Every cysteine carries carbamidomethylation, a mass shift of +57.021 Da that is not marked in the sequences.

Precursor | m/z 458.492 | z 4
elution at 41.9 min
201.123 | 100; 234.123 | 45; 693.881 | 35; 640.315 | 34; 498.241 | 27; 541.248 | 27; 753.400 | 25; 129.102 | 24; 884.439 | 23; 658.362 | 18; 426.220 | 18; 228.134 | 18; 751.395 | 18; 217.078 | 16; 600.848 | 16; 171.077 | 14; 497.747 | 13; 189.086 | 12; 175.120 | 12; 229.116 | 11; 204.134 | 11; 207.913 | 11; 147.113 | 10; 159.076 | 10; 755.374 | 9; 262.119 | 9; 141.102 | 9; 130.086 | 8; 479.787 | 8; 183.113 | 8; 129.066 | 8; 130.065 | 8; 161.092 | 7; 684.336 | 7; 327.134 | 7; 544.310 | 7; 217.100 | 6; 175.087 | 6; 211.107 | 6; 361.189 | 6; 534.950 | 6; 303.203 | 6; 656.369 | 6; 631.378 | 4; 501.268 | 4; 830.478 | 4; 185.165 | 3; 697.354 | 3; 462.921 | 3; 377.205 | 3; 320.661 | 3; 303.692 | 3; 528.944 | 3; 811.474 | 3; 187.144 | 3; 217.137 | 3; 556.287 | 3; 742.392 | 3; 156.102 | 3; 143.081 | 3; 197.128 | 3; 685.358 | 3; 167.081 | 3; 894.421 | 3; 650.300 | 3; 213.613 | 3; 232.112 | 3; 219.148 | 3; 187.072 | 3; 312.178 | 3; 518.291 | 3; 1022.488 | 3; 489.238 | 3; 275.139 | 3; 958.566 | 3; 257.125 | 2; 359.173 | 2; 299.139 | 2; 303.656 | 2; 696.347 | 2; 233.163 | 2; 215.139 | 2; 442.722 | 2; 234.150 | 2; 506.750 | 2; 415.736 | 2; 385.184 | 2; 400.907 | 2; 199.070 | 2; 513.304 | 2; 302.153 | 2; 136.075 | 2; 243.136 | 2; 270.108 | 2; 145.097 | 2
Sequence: DLTDADLEKLREEVGK, probability 0.99
PTMs: none
Calculated monoisotopic mass: 1829.9371 Da
Explained intensity: 37%
Residues the ladder does not order: D1-L2, L10-E13
Assigned peaks: 201.12 a2, 693.88 y12++, 129.10 y1-H2O, 658.36 y11++, 751.40 y13++, 600.85 y10++, 229.12 b2, 204.13 y2, 147.11 y1, 130.09 y1-NH3, 479.79 y8++, 544.31 y9++, 211.11 b2-H2O, 534.95 y14+++, 303.20 y3, 501.27 y13+++, 830.48 y7, 462.92 y12+++, 742.39 y13-H2O++, 685.36 y12-NH3++, 958.57 y8, 415.74 y7++, 400.91 y10+++
Looks chimeric with: NFVQMLVDNHR, 3+, precursor 458.23. Ions: 175.12 y1, 262.12 b2, 312.18 y2, 361.19 b3, 426.22 y3, 541.25 y4, 640.32 y5, 753.40 y6, 884.44 y7

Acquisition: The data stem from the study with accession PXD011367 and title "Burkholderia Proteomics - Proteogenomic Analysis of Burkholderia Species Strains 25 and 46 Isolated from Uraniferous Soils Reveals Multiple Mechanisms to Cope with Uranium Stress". Taxonomy: Burkholderia sp. H5.7(2011). Conditions of this sample: strain: SRS-46; genome: SAMN08567954; material: cells; treatment: untreated (no uranium); dose: 0 µM uranium; time: 1 day; medium: 4 M medium with 0.04% yeast extract. The peptides result from digestion with trypsin. The measurements were made on Q Exactive.